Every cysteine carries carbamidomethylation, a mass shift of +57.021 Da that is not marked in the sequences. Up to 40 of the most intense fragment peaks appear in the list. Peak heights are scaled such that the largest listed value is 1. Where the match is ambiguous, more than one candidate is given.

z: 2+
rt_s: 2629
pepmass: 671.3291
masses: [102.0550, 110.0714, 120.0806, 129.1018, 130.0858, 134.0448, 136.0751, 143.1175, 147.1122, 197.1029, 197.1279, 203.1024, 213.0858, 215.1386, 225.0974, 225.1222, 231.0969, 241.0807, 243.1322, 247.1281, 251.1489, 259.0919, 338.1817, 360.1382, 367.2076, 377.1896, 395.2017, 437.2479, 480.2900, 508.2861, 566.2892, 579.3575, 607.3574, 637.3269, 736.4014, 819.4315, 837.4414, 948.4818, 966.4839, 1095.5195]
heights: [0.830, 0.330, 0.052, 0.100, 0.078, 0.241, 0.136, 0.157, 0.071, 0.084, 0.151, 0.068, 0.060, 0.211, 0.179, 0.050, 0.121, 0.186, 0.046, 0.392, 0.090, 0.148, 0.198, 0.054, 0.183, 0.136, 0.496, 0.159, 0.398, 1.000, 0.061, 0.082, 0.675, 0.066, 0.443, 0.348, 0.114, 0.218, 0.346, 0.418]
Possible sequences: {"AVSHLVETEELD": "confident, 99%"}
Precursor mass error: -1.7 ppm
Intensity explained: 92%
Bonds covered: 8 of 11
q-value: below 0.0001
Protein: Large ribosomal subunit protein uL30 (rpmD, A0AA87NTM4)
Position in protein: 50-61
Matched peaks:
m/z 508.2861: b5
m/z 102.0550: imm. E
m/z 607.3574: b6
m/z 395.2017: b4
m/z 736.4014: b7
m/z 1095.5195: b10
m/z 480.2900: a5
m/z 247.1281: y2
m/z 819.4315: b8-H2O
m/z 966.4839: b9
m/z 110.0714: imm. H
m/z 134.0448: y1
m/z 948.4818: b9-H2O
m/z 215.1386: int EL-CO
m/z 338.1817: int SHL
m/z 241.0807: int EE-H2O
m/z 367.2076: a4
m/z 225.0974: int SH
m/z 437.2479: int VSHL
m/z 143.1175: a2
m/z 259.0919: int EE
m/z 377.1896: b4-H2O
m/z 231.0969: int ET
m/z 837.4414: b8
m/z 251.1489: int HL
m/z 197.1029: int SH-CO
m/z 579.3575: a6
m/z 203.1024: int ET-CO
m/z 213.0858: int ET-H2O
m/z 360.1382: int ETE
m/z 225.1222: int EL-H2O
m/z 243.1322: int EL

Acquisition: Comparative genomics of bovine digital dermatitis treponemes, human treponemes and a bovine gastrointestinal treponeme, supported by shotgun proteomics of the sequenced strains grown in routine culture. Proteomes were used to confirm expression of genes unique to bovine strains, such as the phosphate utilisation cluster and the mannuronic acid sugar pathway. Sample conditions: material: cell pellet. The protease used was trypsin. Instrument of acquisition: Q Exactive.